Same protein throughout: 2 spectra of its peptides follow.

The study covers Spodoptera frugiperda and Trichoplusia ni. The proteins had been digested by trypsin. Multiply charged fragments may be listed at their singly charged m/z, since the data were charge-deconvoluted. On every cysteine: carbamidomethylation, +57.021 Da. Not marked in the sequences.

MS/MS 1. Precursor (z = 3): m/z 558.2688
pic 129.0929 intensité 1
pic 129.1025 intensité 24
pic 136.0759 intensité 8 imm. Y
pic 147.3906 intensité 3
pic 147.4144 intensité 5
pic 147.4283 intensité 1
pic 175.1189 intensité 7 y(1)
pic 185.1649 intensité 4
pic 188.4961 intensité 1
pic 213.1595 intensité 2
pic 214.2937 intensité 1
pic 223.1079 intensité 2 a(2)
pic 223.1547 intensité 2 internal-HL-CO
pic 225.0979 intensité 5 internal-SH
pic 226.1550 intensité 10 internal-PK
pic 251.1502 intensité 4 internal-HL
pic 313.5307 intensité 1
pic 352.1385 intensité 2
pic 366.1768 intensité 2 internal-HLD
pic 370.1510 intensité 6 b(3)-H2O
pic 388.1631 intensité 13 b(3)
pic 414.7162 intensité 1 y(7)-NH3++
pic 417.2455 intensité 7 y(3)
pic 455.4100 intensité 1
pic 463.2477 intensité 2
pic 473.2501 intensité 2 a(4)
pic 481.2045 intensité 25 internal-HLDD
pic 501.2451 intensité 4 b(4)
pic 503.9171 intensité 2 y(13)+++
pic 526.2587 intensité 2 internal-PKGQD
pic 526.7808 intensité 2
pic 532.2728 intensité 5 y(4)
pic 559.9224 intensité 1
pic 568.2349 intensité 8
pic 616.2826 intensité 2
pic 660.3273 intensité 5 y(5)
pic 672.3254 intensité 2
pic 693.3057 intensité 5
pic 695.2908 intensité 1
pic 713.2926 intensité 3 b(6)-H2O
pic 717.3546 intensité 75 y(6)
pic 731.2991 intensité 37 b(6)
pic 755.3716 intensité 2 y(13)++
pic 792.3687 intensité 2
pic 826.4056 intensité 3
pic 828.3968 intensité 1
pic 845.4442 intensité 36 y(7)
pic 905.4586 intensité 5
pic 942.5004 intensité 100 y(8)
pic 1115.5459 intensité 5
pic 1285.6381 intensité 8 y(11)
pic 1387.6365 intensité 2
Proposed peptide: YSHLDDPKGQDIER (very strong)

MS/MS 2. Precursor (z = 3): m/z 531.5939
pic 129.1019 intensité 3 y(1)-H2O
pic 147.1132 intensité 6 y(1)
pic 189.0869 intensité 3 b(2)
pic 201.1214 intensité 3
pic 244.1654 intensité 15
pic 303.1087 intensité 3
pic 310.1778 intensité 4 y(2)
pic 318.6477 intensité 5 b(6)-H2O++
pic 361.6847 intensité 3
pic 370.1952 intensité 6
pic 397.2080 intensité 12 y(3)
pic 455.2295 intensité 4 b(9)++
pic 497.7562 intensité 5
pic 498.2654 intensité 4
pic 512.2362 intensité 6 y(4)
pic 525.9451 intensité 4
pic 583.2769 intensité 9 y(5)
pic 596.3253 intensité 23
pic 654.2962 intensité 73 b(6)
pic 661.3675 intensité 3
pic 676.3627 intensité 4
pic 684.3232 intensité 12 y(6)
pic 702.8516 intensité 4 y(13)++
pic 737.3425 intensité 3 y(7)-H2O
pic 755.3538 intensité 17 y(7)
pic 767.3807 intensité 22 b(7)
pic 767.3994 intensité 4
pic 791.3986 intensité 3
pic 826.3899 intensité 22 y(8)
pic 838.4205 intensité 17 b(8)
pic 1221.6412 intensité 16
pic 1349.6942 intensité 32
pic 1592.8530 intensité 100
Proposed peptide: STGRHDIAATAN[Deamidated]SYK (very strong)

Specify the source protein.
Aconitate hydratase, mitochondrial (LOC113494725, A0A7E5VL02, Trichoplusia ni).

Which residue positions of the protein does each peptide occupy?
YSHLDDPKGQDIER (77-90), STGRHDIAATANSYK (315-329).

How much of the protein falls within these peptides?
4% (29 of 788 residues).